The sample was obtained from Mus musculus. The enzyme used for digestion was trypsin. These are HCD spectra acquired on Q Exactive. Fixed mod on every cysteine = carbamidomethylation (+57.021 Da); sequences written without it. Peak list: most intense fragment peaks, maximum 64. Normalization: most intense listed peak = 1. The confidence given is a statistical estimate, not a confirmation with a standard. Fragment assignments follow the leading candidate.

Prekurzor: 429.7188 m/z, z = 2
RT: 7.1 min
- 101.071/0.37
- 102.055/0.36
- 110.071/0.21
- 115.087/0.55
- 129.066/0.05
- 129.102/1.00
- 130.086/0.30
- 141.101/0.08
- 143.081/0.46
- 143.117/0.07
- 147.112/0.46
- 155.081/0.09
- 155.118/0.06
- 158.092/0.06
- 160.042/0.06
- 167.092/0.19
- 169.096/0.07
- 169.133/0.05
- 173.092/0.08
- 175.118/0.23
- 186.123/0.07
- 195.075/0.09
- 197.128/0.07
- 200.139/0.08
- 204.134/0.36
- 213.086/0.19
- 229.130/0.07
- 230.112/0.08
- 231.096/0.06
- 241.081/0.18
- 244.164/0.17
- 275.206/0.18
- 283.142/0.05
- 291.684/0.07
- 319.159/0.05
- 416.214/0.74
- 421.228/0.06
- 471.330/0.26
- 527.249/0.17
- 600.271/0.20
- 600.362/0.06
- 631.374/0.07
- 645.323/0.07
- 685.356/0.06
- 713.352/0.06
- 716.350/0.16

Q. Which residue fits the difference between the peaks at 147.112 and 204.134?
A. They sit 57.022 apart, and that matches glycine (G) (residue mass 57.021).

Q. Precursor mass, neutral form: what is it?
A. 857.423 Da, which is the difference m/z − 1.00728 multiplied by 2.

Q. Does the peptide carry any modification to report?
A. No, none.

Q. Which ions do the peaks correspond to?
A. [(147.112, "y(1) +K"), (204.134, "y(2) +G"), (319.159, "y(3) +D"), (416.214, "y(4) +P"), (645.323, "y(6) +TQ"), (716.350, "y(7) +A"), (143.081, "b(2) +AA"), (129.102, "y(1)-H2O"), (130.086, "y(1)-NH3"), (527.249, "y(5)-NH3"), (115.087, "a(2)"), (186.123, "a(3)"), (155.081, "internal AT-H2O"), (173.092, "internal AT"), (213.086, "internal PD"), (230.112, "internal TQ"), (101.071, "imm. Q")]

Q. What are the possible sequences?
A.
  AAATQPDGK (confident)